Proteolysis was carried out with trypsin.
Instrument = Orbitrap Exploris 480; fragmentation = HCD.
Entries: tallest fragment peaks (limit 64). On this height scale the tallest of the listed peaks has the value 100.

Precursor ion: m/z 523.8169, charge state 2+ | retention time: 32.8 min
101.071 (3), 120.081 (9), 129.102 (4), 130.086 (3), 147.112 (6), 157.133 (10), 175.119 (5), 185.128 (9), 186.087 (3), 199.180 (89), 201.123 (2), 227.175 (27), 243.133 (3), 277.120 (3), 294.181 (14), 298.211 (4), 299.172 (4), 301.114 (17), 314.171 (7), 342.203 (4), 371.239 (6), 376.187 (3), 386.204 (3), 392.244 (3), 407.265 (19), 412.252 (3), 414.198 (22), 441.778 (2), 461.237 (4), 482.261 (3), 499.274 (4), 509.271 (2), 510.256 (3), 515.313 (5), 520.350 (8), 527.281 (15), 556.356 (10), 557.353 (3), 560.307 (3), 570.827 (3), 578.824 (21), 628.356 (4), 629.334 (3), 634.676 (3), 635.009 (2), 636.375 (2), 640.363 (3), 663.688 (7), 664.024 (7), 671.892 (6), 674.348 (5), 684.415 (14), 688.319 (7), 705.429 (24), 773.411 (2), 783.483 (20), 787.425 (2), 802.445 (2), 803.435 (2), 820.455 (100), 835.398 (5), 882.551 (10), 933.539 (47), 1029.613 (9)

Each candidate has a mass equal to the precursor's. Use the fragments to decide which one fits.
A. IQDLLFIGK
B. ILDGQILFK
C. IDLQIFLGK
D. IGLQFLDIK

B, ILDGQILFK. b and y ion matches: 2 for A, 11 for B, 4 for C and 4 for D.

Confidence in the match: confident, 99%
Fragment annotation: 147.112 (y1) | 294.181 (y2) | 407.265 (y3) | 520.350 (y4) | 705.429 (y6) | 820.455 (y7) | 933.539 (y8) | 227.175 (b2) | 342.203 (b3) | 527.281 (b5) | 640.363 (b6) | 129.102 (y1-H2O) | 130.086 (y1-NH3) | 802.445 (y7-H2O) | 803.435 (y7-NH3) | 509.271 (b5-H2O) | 510.256 (b5-NH3) | 199.180 (a2) | 186.087 (GQ internal) | 299.172 (GQI internal) | 301.114 (DGQ internal) | 412.252 (GQIL internal) | 414.198 (LDGQ internal) | 101.071 (Imm-Q) | 120.081 (Imm-F)
Probable co-eluting peptide: IIAIEFVVQGKPVR/3 at m/z 523.66, with 175.119 (y1) | 298.211 (b3) | 371.239 (y3) | 556.356 (y5) | 684.415 (y6) | 783.483 (y7) | 882.551 (y8) | 1029.613 (y9)